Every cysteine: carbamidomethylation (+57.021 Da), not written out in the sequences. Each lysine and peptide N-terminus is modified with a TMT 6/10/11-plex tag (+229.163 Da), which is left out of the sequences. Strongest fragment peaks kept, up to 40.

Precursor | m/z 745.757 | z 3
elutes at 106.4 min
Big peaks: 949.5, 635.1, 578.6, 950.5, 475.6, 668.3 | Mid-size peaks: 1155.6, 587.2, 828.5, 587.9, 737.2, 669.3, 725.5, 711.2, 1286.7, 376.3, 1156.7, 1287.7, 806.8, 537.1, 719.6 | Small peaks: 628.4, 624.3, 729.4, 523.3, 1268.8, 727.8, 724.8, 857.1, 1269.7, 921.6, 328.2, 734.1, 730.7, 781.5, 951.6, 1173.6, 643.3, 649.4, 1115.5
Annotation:
* 668.3 = y6
* 781.5 = y7 +L
* 949.5 = y9 +PA
* 475.6 = y9^2
* 628.4 = b4
* 729.4 = b5 +T
* 828.5 = b6 +V
* 1173.6 = b9 +DET
* 587.2 = b9^2
* 1286.7 = b10 +I
* 727.8 = b12^2 +PA
* 1155.6 = b9-18
* 578.6 = b9-18^2
* 635.1 = b10-18^2
* 669.3 = y6+i
* 950.5 = y9+i
* 1156.7 = b9-18+i
* 1287.7 = b10+i
Peptide call: TLLATVDETIPALPASTHR (0.90)
Modifications: only the fixed ones; Chemical formula: C96[13C]4H168N25[15N]O31; Monoisotopic mass: 2234.2473 Da; Bond coverage: 7 of 18; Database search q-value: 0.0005; Observed mass: 2234.249 Da

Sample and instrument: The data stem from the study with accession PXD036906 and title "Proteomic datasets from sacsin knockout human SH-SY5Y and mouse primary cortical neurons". Organism(s): Mus musculus. The digesting enzyme was trypsin. Acquired with CID fragmentation. Expect fragment mass errors of up to 0.5 m/z.